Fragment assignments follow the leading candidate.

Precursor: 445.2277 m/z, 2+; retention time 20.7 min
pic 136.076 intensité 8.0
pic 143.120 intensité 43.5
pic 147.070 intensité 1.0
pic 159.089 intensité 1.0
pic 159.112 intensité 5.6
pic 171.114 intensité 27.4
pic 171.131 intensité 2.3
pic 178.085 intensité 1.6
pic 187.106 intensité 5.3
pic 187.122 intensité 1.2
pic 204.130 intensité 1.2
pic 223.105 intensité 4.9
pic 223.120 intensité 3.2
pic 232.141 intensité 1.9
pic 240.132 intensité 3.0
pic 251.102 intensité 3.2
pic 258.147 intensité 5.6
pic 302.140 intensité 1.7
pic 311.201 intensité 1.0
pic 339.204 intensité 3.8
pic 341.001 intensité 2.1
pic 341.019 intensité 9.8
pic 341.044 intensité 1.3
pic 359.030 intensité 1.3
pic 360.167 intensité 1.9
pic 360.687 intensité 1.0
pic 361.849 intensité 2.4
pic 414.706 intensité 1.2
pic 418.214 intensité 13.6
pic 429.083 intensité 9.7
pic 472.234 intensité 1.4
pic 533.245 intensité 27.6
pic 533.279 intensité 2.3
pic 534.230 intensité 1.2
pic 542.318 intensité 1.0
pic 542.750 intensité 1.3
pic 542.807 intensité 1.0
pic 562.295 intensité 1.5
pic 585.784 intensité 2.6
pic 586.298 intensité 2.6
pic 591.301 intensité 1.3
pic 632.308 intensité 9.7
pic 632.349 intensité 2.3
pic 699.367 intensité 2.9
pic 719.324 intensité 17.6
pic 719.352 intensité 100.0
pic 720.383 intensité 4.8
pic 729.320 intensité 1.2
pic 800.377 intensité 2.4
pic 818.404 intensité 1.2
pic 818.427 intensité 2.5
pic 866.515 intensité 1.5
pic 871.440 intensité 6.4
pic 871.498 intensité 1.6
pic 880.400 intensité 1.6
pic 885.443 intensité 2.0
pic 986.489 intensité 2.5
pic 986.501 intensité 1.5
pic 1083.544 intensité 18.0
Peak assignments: [(232.141, "y2 +GR"), (418.214, "y3 +W"), (533.245, "y4 +D"), (632.308, "y5 +V"), (719.352, "y6 +S"), (818.404, "y7 +V"), (171.114, "b2 +AV"), (258.147, "b3 +S"), (472.234, "b5 +VD"), (240.132, "b3-18"), (339.204, "b4-18"), (143.120, "a2"), (159.112, "int(VS-28)"), (187.106, "int(VS)"), (159.089, "Imm-W")]
Best hit: AVSVDWGR [99%]
Modified residues: none; Molecular formula: C39H60N12O12; Calculated monoisotopic mass: 888.4454 Da; Precursor error: -5.1 ppm; Intensity explained: 64%; Bonds covered: 6 of 7; Protein match: Ras family protein (T265_01677, A0A075A948); Species: Opisthorchis viverrini; Precursor neutral mass: 888.441 Da; Stretches of unproven order: G7-R8

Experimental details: Source organism: Opisthorchis viverrini. Recorded for this sample: material: extracellular vesicles pelleting at 15,000 g (microvesicles); extract: EV cargo (luminal) proteins. The peptides come from proteins digested with trypsin. Which instrument? TripleTOF 6600.